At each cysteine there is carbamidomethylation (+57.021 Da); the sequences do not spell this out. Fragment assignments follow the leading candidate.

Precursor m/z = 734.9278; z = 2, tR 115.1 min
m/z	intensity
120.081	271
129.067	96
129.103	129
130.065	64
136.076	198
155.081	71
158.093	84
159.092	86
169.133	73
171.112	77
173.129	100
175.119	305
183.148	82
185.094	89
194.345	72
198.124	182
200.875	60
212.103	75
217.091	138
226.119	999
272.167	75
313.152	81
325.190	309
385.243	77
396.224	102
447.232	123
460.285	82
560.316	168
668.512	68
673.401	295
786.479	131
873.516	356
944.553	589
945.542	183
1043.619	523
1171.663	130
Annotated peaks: y1-17 = 158.093 | VA internal = 171.112 | a2 = 173.129 | y1 = 175.119 | SP internal = 185.094 | PQ-28 internal = 198.124 | PQ internal = 226.119 | SPQ internal = 313.152 | PQV internal = 325.190 | ASIL internal = 385.243 | PQVA internal = 396.224 | y4 = 447.232 | y5 = 560.316 | y6 = 673.401 | y7 = 786.479 | y8 = 873.516 | y9 = 944.553 | y10 = 1043.619
Assignment: LSPQVASILISANR (0.99)
Mods: none; Calculated mass: 1467.8409 Da; Mass error: +0.1 ppm; Explained intensity: 70%; Cleavages seen: 8 of 13; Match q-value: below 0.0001; Protein match: Molybdenum cofactor guanylyltransferase (mobA, B4EZ71); Measured neutral mass: 1467.841 Da; Order not fixed by the main ion series: L1-Q4, S11-N13

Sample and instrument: The study covers Candida albicans and Proteus mirabilis HI4320. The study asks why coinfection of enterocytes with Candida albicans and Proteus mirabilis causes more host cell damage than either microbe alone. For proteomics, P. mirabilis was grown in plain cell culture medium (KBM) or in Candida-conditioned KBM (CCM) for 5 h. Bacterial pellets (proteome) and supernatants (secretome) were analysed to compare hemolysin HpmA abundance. Recorded for this sample: strain: HI4320; medium: KBM cell culture medium; treatment: none (unconditioned medium); time: 5 h. Enzyme used for proteolysis: trypsin. Instrument = Q Exactive HF.